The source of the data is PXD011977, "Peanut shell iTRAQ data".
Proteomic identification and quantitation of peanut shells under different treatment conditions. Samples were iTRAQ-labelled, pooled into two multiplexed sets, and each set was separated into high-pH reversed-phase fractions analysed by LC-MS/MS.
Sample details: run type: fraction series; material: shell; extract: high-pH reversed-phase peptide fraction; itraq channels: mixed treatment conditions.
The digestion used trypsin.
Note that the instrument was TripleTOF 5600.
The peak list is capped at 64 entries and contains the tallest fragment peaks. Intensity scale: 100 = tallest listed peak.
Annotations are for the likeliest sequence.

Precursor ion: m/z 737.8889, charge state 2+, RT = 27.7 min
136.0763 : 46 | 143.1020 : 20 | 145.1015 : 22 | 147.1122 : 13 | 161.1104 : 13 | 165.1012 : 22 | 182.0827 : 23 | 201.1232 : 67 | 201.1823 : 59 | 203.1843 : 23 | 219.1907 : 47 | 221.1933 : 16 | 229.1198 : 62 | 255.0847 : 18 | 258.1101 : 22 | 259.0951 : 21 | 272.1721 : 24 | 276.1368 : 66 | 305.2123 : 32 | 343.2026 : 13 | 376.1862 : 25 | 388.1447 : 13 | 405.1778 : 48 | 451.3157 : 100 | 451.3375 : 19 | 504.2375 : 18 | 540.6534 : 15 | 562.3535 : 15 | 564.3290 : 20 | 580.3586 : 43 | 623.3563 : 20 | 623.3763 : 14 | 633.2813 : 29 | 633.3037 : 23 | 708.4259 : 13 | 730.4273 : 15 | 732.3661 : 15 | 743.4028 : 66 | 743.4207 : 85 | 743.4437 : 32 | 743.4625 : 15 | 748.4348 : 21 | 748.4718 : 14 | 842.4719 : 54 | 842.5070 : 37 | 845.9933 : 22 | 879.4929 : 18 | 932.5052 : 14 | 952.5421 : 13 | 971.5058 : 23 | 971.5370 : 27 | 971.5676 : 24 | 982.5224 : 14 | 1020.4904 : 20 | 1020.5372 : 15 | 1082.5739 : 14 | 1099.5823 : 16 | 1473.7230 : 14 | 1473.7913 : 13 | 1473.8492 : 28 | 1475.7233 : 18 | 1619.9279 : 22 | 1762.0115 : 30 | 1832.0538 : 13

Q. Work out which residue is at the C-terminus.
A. K (lysine).

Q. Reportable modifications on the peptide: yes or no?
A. Yes. Modification entry: an iTRAQ 8-plex tag on K9.

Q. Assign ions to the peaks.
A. imm(Y) at 136.0763, a2+ at 201.1232, b2+ at 229.1198, whole tag at 305.2123, b3+ at 376.1862, internal FQE at 405.1778, y1+ at 451.3157, b4+ at 504.2375, y2-H2O+ at 562.3535, y2+ at 580.3586, b5+ at 633.2813, b6+ at 732.3661, y3+ at 743.4207, y4+ at 842.5070, y5+ at 971.5370, y6-NH3+ at 1082.5739, y6+ at 1099.5823

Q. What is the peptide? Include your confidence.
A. DIFQEVYEK(+304.21)
Certainty: high